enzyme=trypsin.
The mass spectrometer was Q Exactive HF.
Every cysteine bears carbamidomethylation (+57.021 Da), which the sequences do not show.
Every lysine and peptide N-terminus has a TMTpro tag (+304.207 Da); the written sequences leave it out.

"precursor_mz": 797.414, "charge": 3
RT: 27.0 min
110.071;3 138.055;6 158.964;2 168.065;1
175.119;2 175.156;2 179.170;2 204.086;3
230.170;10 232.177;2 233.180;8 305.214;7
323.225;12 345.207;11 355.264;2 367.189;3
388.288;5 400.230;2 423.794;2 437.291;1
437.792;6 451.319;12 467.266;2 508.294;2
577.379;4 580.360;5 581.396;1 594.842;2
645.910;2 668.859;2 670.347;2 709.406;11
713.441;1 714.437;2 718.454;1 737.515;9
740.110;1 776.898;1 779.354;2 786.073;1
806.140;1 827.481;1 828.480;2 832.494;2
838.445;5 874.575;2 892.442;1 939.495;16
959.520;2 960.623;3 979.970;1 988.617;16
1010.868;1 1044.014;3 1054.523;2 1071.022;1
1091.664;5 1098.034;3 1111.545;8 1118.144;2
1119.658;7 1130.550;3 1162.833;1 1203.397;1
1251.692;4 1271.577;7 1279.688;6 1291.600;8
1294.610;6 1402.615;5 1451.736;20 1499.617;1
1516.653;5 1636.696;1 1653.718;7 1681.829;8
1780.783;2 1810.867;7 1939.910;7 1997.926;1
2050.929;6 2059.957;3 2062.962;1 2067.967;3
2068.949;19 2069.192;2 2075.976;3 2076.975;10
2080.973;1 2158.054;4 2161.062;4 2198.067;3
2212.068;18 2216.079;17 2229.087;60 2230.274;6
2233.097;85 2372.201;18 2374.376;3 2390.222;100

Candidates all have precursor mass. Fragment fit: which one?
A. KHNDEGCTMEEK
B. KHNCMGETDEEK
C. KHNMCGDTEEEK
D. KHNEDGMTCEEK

Candidate C, KHNMCGDTEEEK.

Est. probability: 0.99
Interpreted peaks: 2390.222 [parent]; 1451.736 [b_7]; 988.617 [b_3]; 939.495 [y_5]; 451.319 [y_1]; 709.406 [y_3]; 737.515 [b_1]; 1111.545 [y_7]; 1681.829 [b_9]; 1119.658 [b_4]; 305.214 [intact tag]; 1653.718 [y_11]; 1810.867 [b_10]; 1271.577 [y_8]; 1939.910 [b_11]; 1279.688 [b_5]; 437.792 [b_2²⁺]; 838.445 [y_4]; 1516.653 [y_10]; 1091.664 [a_4]; 580.360 [y_2]; 1402.615 [y_9]; 1251.692 [a_5]; 960.623 [a_3]; 110.071 [immonium H]; 668.859 [b_6²⁺]; 1054.523 [y_6]; 874.575 [b_2]; 776.898 [b_8²⁺]; 1636.696 [y_11-NH3]